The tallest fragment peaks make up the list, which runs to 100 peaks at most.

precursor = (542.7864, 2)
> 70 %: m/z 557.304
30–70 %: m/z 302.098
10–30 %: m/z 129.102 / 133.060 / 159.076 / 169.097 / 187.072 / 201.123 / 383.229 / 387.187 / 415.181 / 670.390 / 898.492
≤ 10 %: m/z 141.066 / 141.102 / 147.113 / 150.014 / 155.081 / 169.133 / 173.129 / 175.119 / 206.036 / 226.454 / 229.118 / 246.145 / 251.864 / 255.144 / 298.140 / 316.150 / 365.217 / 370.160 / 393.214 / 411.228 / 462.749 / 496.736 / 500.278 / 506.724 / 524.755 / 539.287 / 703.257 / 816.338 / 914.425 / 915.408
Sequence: GEDILPSTPR
Match confidence: 90%
Other possibilities: GEDLLPSTPR (10%)
The I/L forms fit the peaks equally well.
Mods: none; Mass error: +2.0 ppm; Share of listed intensity explained: 58%; Bond coverage: 5 of 9; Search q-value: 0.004; Observed mass: 1083.558 Da
Matched peaks (first sequence):
  159.076 a2
  175.119 y1
  187.072 b2
  201.123 internal DI-CO
  229.118 internal DI
  255.144 y2-NH3
  302.098 b3
  383.229 y7-H2O^2
  387.187 a4
  415.181 b4
  539.287 y5-H2O
  557.304 y5
  670.390 y6
  898.492 y8

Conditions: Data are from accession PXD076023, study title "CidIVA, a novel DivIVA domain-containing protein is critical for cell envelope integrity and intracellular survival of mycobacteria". Conditions of this sample: organism: Mycobacterium smegmatis; material: cell lysate immunoprecipitate; treatment: anti-FLAG pull-down; time: 12 h growth. Proteins were cut into peptides with trypsin. MS instrument: orbitrap | fragmentation: HCD.